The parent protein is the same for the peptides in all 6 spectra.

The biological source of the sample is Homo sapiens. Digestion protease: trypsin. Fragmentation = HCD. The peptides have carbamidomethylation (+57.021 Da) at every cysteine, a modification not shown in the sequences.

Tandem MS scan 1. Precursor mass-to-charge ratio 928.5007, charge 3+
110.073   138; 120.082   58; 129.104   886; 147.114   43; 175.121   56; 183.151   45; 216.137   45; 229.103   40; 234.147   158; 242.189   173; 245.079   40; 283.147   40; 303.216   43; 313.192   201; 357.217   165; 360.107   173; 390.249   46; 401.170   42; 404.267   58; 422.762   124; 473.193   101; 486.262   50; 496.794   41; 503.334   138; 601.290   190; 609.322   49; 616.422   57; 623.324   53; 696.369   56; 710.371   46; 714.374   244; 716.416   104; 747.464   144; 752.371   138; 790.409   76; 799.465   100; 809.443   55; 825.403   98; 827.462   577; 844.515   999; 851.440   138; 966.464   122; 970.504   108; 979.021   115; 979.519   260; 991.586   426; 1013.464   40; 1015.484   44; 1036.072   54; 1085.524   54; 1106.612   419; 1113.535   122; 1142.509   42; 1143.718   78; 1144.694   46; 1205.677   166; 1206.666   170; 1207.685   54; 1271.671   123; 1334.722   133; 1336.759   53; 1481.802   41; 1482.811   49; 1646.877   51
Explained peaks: 147.114 y1; 303.216 y2; 404.267 y3; 503.334 y4; 616.422 y5; 747.464 y6; 844.515 y7; 422.762 y7²⁺; 991.586 y8; 1106.612 y9; 1205.677 y10; 1334.722 y11; 1481.802 y12; 979.021 y16²⁺; 1271.671 y21²⁺; 242.189 b2; 357.217 b3; 486.262 b4; 601.290 b5; 714.374 b6; 827.462 b7; 970.504 b16²⁺; 129.104 y1-H2O; 696.369 b6-H2O; 809.443 b7-H2O; 799.465 a7; 216.137 SK internal; 229.103 PM internal; 245.079 DE internal; 313.192 PSK internal; 360.107 DED internal; 473.193 DEDL internal; 623.324 PSKYF internal; 752.371 PSKYFE internal; 120.082 imm(F); 979.519 y16²⁺ iso1; 1482.811 y12 iso1
Putative IDs: {"LKDEDLLPSKYFEVDFPMIVTRK": "almost certain"}

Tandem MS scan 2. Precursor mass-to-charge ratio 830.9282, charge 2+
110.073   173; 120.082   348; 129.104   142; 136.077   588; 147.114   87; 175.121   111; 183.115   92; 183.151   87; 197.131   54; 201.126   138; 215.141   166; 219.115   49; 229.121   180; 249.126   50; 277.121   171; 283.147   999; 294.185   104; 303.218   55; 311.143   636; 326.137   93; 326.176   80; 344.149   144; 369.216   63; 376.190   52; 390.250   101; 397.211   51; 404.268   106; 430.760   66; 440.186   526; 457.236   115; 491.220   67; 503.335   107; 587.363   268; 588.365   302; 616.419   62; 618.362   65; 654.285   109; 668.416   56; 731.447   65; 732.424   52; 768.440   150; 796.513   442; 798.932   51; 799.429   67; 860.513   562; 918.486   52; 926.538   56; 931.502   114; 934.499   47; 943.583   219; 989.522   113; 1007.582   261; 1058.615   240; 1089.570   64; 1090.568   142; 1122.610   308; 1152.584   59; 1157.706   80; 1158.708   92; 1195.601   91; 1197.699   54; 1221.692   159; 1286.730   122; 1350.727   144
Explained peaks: 147.114 y1; 303.218 y2; 404.268 y3; 503.335 y4; 616.419 y5; 860.513 y7; 430.760 y7²⁺; 1007.582 y8; 1122.610 y9; 1221.692 y10; 1350.727 y11; 311.143 b2; 440.186 b3; 654.285 b5; 129.104 y1-H2O; 796.513 y7-CH4SO; 943.583 y8-CH4SO; 1058.615 y9-CH4SO; 1286.730 y11-CH4SO; 283.147 a2; 798.932 precursor-CH4SO²⁺; 183.115 VT-H2O internal; 201.126 VT internal; 229.121 EV internal; 249.126 FE-CO internal; 277.121 FE internal; 326.137 EVD-H2O internal; 344.149 EVD internal; 376.190 FEV internal; 491.220 FEVD internal; 120.082 imm(F); 136.077 imm(Y); 799.429 precursor-CH4SO²⁺ iso1
Putative IDs: {"YFEVDFPM[Oxidation]IVTRK": "almost certain"}

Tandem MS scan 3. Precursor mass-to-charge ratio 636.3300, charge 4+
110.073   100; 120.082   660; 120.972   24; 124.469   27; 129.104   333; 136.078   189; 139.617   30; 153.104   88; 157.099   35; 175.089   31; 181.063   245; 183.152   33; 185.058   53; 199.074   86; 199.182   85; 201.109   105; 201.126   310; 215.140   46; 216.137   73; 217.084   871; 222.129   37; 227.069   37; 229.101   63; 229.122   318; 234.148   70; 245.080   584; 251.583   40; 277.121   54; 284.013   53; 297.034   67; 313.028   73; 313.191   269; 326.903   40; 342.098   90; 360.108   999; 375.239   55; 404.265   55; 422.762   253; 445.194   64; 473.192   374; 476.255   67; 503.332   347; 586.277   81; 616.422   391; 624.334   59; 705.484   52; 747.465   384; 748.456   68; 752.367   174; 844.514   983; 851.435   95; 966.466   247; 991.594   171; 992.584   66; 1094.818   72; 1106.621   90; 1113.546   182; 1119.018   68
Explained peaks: 404.265 y3; 503.332 y4; 616.422 y5; 747.465 y6; 844.514 y7; 422.762 y7²⁺; 991.594 y8; 1106.621 y9; 245.080 b2; 360.108 b3; 473.192 b4; 586.277 b5; 129.104 y1-H2O; 227.069 b2-H2O; 342.098 b3-H2O; 217.084 a2; 445.194 a4; 201.109 PM-CO internal; 201.126 VT internal; 216.137 SK internal; 229.101 PM internal; 229.122 DL internal; 277.121 FE internal; 313.191 PSK internal; 476.255 PSKY internal; 752.367 PSKYFE internal; 120.082 imm(F); 136.078 imm(Y)
Putative IDs: {"DEDLLPSKYFEVDFPMIVTRK": "almost certain"}

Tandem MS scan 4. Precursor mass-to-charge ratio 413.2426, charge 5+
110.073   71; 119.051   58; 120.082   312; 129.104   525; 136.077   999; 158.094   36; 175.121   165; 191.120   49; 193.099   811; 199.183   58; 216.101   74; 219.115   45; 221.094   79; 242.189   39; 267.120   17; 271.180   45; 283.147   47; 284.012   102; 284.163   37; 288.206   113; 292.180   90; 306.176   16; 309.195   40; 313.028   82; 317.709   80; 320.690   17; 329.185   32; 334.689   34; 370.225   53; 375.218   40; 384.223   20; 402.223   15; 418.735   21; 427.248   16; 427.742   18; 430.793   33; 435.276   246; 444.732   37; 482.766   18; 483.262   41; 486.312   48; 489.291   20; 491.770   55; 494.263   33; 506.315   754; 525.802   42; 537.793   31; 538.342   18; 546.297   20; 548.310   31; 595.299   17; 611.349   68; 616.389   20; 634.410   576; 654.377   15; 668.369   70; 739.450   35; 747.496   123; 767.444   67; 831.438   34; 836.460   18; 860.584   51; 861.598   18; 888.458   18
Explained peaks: 175.121 y1; 288.206 y2; 435.276 y3; 506.315 y4; 634.410 y5; 317.709 y5²⁺; 747.496 y6; 860.584 y7; 430.793 y7²⁺; 538.342 y9²⁺; 616.389 y11²⁺; 221.094 b2; 595.299 b5; 831.438 b7; 888.458 b8; 444.732 b8²⁺; 494.263 b9²⁺; 158.094 y1-NH3; 271.180 y2-NH3; 489.291 y4-NH3; 309.195 y5-NH3²⁺; 486.312 y8-NH3²⁺; 193.099 a2; 191.120 FA-CO internal; 216.101 SQ internal; 219.115 FA internal; 242.189 IK internal; 329.185 SQL internal; 375.218 FAR internal; 110.073 imm(H); 120.082 imm(F); 136.077 imm(Y)
Putative IDs: {"GYFARVHGVSQLIKAFLR": "almost certain"}

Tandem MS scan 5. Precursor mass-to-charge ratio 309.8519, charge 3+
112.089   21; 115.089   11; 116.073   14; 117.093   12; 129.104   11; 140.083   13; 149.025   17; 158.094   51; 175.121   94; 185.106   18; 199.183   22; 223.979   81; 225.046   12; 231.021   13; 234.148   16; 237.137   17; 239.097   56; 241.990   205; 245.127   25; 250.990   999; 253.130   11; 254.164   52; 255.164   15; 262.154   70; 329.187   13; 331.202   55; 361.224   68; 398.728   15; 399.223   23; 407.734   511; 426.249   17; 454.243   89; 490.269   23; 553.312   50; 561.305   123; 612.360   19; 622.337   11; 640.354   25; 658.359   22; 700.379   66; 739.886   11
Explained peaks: 175.121 y1; 262.154 y2; 361.224 y3; 490.269 y4; 561.305 y5; 407.734 y7²⁺; 158.094 y1-NH3; 245.127 y2-NH3; 700.379 y6-NH3; 398.728 y7-H2O²⁺; 399.223 y7-NH3²⁺; 454.243 PRAE internal; 553.312 PRAEV internal; 112.089 imm(R-NH3)
Putative IDs: {"LPRAEVSR": "almost certain"}

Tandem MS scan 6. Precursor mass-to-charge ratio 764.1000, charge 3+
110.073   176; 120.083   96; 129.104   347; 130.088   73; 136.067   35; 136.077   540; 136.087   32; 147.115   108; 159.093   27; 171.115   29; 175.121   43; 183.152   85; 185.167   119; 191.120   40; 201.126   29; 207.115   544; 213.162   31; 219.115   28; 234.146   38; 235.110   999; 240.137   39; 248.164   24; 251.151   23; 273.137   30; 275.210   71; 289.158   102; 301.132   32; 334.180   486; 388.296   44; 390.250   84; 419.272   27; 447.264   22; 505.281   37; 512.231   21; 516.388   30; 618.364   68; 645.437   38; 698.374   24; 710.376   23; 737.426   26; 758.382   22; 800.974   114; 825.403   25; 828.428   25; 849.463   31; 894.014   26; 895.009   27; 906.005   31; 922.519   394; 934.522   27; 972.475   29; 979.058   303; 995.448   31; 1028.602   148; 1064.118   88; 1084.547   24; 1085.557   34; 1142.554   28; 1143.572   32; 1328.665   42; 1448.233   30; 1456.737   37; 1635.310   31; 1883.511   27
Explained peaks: 147.115 y1; 275.210 y2; 388.296 y3; 516.388 y4; 645.437 y5; 800.974 y13²⁺; 894.014 y15²⁺; 922.519 y16²⁺; 979.058 y17²⁺; 1028.602 y18²⁺; 1064.118 y19²⁺; 235.110 b2; 334.180 b3; 447.264 b4; 129.104 y1-H2O; 130.088 y1-NH3; 207.115 a2; 419.272 a4; 171.115 AV internal; 185.167 VI-CO internal; 201.126 LS internal; 213.162 VI internal; 136.077 imm(Y)
Putative IDs: {"YAVIGADLRDLSELEEKLKK": "almost certain"}

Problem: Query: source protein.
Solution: Leucine carboxyl methyltransferase 1 (LCMT1, Q9UIC8).

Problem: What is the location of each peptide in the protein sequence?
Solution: GYFARVHGVSQLIKAFLR (69-86), LKDEDLLPSKYFEVDFPMIVTRK (108-130), DEDLLPSKYFEVDFPMIVTRK (110-130), YFEVDFPMIVTRK (118-130), YAVIGADLRDLSELEEKLKK (165-184), LPRAEVSR (288-295).

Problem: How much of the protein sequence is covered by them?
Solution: Sequence coverage is 21% (69 of 334 residues).